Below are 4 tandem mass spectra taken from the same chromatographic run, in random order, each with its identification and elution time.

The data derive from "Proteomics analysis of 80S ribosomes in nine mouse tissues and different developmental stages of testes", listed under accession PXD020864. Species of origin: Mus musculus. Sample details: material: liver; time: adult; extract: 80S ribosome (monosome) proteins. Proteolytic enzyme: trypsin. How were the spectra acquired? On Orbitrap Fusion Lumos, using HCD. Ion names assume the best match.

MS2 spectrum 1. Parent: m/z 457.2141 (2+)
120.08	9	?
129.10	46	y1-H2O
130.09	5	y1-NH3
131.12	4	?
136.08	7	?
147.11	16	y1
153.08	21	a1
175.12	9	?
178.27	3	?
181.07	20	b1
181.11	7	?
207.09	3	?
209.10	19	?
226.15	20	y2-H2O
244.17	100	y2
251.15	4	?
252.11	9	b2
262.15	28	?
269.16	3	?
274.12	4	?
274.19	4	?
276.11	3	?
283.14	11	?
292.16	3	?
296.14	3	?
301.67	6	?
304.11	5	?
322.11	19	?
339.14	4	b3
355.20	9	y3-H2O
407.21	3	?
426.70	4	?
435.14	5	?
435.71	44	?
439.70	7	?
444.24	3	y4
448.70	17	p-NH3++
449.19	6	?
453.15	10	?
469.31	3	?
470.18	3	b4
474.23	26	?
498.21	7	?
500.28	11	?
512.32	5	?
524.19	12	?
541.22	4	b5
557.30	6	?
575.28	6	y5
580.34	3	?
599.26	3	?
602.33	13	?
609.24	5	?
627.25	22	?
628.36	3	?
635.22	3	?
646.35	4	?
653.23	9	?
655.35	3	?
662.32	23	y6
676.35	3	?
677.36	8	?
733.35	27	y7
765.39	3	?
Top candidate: [Carbamyl]-HASMAEPK (90%)
tR = 11.5 min

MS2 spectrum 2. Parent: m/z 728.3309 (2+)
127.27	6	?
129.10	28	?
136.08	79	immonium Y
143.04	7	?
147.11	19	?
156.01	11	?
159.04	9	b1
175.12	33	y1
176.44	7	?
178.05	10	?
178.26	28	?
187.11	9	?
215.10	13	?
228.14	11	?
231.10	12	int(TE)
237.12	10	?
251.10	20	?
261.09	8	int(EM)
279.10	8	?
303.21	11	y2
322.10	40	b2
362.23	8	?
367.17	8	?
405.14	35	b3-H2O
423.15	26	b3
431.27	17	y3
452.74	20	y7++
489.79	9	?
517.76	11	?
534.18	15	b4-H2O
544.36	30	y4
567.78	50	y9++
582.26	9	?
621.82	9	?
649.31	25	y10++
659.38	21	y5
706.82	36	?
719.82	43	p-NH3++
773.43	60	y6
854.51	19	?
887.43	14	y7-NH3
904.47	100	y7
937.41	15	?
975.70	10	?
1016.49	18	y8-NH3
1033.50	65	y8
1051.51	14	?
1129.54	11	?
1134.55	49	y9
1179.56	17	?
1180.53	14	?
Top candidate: [Carbamyl]-DYTEMNDLQKR (85%); else other (15%)
tR = 46.7 min

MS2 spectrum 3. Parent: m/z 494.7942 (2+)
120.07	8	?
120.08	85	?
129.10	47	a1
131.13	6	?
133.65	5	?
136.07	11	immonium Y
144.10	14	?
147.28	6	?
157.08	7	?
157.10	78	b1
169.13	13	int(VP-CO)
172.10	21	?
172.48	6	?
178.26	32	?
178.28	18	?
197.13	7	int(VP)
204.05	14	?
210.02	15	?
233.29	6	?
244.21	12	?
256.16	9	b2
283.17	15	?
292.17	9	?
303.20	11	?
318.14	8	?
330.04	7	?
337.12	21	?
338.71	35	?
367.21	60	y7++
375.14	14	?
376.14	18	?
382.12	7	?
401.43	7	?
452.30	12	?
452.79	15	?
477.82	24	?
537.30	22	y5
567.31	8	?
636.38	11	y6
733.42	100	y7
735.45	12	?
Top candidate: [Carbamyl]-LVPVGYGIK (90%)
tR = 72.4 min

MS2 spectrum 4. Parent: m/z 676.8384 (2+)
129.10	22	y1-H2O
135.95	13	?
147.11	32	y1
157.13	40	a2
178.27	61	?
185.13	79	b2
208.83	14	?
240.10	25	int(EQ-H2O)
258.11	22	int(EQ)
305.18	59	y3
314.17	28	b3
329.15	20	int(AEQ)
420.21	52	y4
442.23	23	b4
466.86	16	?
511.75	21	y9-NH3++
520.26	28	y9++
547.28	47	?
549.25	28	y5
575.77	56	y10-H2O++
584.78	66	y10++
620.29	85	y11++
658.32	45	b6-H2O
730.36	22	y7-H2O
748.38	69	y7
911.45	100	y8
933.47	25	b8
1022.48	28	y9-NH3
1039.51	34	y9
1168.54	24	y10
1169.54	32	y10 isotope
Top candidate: LAEQYAKEN[Deamidated]GTK (99%)
tR = 13.8 min